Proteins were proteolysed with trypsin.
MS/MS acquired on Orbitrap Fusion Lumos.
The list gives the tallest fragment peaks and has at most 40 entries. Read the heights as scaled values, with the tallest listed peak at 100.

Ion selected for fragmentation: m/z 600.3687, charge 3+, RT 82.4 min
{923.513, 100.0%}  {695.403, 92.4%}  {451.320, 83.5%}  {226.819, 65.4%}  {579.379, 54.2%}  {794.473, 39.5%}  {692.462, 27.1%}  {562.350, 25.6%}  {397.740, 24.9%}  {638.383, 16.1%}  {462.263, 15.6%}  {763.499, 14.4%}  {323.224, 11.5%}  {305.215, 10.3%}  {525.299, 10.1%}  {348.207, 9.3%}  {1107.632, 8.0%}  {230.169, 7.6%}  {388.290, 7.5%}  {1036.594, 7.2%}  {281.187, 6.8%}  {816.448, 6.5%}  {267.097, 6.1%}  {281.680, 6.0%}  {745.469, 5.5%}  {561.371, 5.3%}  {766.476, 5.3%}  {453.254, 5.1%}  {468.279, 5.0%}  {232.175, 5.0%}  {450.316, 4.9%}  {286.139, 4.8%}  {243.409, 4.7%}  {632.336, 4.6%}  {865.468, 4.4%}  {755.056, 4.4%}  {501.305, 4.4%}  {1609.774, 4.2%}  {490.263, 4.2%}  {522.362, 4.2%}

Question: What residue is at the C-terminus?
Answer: K = lysine.

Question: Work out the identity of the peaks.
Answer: 451.320 y1+ | 579.379 y2+ | 692.462 y3+ | 763.499 y4+ | 468.279 b1+ | 525.299 b2+ | 638.383 b3+ | 695.403 b4+ | 794.473 b5+ | 923.513 b6+ | 1036.594 b7+ | 1107.632 b8+ | 561.371 y2-H2O+ | 562.350 y2-NH3+ | 281.680 y2-NH3++ | 766.476 a5+ | 286.139 GVE internal | 305.215 cleaved tag

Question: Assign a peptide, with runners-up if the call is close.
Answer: [TMTpro]-YGLGVELALQK[TMTpro] (confidence 0.99)

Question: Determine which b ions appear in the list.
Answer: b1, b2, b3, b4, b5, b6, b7 and b8.

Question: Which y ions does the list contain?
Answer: y1, y2, y3 and y4.

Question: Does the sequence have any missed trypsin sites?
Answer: No missed sites.